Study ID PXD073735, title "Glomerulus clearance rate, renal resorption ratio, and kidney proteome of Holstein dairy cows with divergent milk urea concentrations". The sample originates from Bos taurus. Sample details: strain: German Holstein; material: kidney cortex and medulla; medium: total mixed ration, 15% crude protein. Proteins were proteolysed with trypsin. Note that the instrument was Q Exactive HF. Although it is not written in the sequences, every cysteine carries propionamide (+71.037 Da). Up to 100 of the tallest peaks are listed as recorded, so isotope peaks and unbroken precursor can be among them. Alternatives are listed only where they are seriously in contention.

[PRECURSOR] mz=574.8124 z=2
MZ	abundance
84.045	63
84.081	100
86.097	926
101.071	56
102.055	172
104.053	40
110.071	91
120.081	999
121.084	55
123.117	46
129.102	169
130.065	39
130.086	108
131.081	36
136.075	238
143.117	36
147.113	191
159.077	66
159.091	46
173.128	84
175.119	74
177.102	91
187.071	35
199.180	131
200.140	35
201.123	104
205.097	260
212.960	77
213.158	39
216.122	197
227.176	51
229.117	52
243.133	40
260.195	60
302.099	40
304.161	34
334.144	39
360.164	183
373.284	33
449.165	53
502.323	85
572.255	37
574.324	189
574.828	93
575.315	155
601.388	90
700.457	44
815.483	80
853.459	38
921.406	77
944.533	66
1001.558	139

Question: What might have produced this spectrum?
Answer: FGEDVVEIIK
Probability: 99%

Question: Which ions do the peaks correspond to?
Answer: imm. E-H2O (84.045); imm. K-NH3 (84.081); imm. L/I (86.097); imm. E (102.055); imm. F (120.081); imm. F 13C (121.084); y1-H2O (129.102); y1-NH3 (130.086); y1 (147.113); internal GE-CO (159.077); a2 (177.102); internal GE (187.071); internal II-CO (199.180); internal VE-CO (201.123); b2 (205.097); internal II (227.176); internal VE (229.117); internal EI (243.133); y2 (260.195); internal GED (302.099); b3 (334.144); y3 (373.284); b4 (449.165); y4 (502.323); y5 (601.388); y6 (700.457); y7 (815.483); y8 (944.533); y9 (1001.558)

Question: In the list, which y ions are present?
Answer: y1, y2, y3, y4, y5, y6, y7, y8 and y9.